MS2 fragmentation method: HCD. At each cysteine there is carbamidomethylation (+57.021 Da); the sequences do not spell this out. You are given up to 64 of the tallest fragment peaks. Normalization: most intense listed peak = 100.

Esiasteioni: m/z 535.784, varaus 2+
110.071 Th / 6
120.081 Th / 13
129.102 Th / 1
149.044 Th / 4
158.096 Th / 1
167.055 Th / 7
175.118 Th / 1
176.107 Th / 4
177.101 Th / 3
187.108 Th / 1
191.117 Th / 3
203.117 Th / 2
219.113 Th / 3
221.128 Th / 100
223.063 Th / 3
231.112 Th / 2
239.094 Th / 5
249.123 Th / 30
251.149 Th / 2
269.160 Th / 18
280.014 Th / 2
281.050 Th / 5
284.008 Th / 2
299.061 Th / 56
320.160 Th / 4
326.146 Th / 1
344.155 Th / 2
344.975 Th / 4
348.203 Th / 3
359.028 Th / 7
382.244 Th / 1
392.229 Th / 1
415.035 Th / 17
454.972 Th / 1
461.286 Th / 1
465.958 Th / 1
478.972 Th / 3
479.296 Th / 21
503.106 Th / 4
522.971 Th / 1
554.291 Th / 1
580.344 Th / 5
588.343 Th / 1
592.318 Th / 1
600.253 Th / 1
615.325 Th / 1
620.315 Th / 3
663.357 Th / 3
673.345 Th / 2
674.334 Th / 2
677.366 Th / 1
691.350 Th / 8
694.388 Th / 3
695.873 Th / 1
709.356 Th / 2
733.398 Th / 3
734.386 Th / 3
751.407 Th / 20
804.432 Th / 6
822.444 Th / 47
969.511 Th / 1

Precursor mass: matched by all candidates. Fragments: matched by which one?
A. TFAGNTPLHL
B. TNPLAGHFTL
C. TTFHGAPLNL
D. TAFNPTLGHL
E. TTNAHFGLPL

A = TFAGNTPLHL.

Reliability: 0.99
Peak assignments: {"y2": 269.160, "y3": 382.244, "y4": 479.296, "y5": 580.344, "y6": 694.388, "y7": 751.407, "y8": 822.444, "y9": 969.511, "b2": 249.123, "b3": 320.160, "y2-H2O": 251.149, "y4-H2O": 461.286, "y6-NH3": 677.366, "y7-H2O": 733.398, "y7-NH3": 734.386, "y8-H2O": 804.432, "b2-H2O": 231.112, "a2": 221.128, "int(FA-CO)": 191.117, "int(FA)": 219.113, "int(AGNT)": 344.155, "int(PLH)": 348.203, "imm H": 110.071, "imm F": 120.081}